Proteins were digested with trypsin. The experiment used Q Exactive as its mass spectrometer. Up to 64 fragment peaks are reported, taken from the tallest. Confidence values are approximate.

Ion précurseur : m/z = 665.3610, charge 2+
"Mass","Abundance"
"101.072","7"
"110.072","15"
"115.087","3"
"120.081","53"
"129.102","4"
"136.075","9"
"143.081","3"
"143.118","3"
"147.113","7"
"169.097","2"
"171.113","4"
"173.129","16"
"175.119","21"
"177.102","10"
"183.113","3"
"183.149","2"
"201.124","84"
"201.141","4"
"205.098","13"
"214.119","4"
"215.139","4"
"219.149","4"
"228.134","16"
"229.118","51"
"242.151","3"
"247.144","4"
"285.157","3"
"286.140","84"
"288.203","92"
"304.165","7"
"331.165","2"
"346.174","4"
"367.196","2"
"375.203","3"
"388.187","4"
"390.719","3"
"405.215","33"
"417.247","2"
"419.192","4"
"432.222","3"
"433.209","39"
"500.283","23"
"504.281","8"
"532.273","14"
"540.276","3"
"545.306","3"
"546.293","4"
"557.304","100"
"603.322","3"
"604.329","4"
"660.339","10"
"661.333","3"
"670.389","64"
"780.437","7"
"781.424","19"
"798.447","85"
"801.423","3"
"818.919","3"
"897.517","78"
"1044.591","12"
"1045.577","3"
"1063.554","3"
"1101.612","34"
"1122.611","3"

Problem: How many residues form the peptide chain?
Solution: Its length is 12 residues.

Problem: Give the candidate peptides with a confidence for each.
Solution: DIGFVQIGPDIR - 99%

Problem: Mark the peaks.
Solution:
y1: 175.12
y2: 288.20
y4: 500.28
y5: 557.30
y6: 670.39
y7: 798.45
y8: 897.52
y9: 1044.59
y10: 1101.61
b2: 229.12
b3: 286.14
b4: 433.21
b5: 532.27
b6: 660.34
y5-NH3: 540.28
y7-H2O: 780.44
y7-NH3: 781.42
y7-H2O++: 390.72
a2: 201.12
a4: 405.22
a5: 504.28
internal IG-CO: 143.12
internal IG: 171.11
internal GF-CO: 177.10
internal GF: 205.10
internal FV-CO: 219.15
internal VQ: 228.13
internal QI: 242.15
internal FV: 247.14
internal GFV: 304.17
internal FVQ: 375.20
internal IGFV: 417.25
internal GFVQ: 432.22
imm. Q: 101.07
imm. F: 120.08

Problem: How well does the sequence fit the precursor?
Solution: Referenced to the computed m/z of 665.3617, the error is -1.1 ppm.